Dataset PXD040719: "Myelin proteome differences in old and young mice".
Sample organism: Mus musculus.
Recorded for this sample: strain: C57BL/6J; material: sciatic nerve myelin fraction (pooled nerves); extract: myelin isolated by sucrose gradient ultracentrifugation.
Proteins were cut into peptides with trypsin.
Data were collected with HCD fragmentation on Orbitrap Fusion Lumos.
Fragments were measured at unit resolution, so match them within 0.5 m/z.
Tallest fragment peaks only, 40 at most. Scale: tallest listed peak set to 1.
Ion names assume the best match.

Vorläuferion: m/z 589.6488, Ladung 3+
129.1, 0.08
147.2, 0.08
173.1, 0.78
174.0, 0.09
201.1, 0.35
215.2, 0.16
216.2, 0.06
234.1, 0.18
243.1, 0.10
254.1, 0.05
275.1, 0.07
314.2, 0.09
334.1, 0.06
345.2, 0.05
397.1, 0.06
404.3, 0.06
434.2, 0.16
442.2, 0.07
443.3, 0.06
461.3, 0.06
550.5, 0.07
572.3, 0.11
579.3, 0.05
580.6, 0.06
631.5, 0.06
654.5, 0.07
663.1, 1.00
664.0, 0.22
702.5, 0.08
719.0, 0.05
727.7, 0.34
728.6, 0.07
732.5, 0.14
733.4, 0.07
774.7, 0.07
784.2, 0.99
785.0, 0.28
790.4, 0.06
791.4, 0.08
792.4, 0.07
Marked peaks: {"147.2": "y1", "234.1": "y2", "434.2": "y4", "663.1": "y13^2", "727.7": "y14^2", "784.2": "y15^2", "201.1": "b2", "314.2": "b3", "129.1": "y1-H2O", "345.2": "y3-H2O", "173.1": "a2"}
ID: SLLEPRPSGPEAVAESK 99%
Molecular formula: C76H127N21O27; Error: +2.0 ppm; Share of listed intensity explained: 62%; Cleavages seen: 6 of 16; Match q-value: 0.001; From protein: Periaxin (Prx, O55103); Protein's organism: Mus musculus